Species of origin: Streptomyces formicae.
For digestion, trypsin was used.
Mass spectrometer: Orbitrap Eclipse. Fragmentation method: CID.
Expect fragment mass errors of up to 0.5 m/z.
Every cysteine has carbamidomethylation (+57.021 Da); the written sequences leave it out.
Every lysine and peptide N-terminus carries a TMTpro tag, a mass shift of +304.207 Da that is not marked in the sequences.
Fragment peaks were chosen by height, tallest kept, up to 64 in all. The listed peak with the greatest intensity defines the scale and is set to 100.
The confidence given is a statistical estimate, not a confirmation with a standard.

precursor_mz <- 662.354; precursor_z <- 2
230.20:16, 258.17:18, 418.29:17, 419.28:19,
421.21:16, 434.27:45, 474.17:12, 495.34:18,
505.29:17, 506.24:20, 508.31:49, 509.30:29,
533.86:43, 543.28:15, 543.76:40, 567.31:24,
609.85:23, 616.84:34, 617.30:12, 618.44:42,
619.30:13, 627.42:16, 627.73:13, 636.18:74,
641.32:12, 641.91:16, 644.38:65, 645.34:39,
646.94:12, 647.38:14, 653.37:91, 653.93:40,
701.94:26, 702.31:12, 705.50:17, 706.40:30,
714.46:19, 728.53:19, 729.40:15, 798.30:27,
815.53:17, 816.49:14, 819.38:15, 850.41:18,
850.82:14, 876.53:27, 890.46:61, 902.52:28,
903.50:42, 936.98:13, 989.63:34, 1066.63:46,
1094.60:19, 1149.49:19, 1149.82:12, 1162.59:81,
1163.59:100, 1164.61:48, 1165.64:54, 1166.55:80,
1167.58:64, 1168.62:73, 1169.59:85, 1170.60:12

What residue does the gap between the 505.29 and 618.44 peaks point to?
Delta = 113.15; match: leucine or isoleucine (L/I) (residue mass 113.08).

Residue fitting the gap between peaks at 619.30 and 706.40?
It works out to 87.10, which fits serine (S) (residue mass 87.03).

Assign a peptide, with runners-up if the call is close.
EALSGNLCR, 99%

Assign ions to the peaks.
434.27: b1; 505.29: b2; 618.44: b3; 619.30: y5; 653.37: precursor-H2O^2; 705.50: b4; 706.40: y6; 819.38: y7; 876.53: b6; 890.46: y8; 989.63: b7; 1149.49: b8

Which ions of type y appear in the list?
y5, y6, y7 and y8.

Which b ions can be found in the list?
b1, b2, b3, b4, b6, b7 and b8.